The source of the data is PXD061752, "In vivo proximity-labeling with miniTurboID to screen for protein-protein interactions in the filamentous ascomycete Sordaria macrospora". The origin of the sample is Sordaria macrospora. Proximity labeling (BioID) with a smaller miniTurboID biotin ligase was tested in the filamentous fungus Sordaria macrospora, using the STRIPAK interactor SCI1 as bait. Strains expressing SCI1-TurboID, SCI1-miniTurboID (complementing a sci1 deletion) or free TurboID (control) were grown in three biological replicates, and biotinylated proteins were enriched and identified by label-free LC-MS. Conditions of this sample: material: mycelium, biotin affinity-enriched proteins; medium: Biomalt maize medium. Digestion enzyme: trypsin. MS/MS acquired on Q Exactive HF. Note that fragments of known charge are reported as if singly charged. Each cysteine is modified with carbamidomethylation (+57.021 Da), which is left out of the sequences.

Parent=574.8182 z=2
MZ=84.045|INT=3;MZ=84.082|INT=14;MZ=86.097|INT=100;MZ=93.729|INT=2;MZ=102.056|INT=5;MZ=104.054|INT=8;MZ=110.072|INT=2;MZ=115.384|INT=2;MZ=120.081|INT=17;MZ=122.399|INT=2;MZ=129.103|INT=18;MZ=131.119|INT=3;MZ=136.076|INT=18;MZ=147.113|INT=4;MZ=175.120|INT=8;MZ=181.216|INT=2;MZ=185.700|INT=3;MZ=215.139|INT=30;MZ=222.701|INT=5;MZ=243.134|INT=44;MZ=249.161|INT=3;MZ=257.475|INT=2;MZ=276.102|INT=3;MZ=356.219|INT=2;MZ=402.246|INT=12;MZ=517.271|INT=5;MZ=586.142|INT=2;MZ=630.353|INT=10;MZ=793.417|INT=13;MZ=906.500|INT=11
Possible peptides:
- IEIYIDGGIR	confident, 99%
Mods: none
Calculated monoisotopic mass: 1147.6237 Da
Precursor mass error: -1.6 ppm
Explained intensity: 74%
Cleavages seen: 6 of 9
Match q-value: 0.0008
Order not fixed by the main ion series: I1-E2, G7-I9
Annotation:
imm(E-H2O)	84.045
imm(L/I)	86.097
imm(E)	102.056
imm(Y)	136.076
y1	175.120
a2	215.139
b2	243.134
b3	356.219
y4	402.246
y5	517.271
y6	630.353
y7	793.417
y8	906.500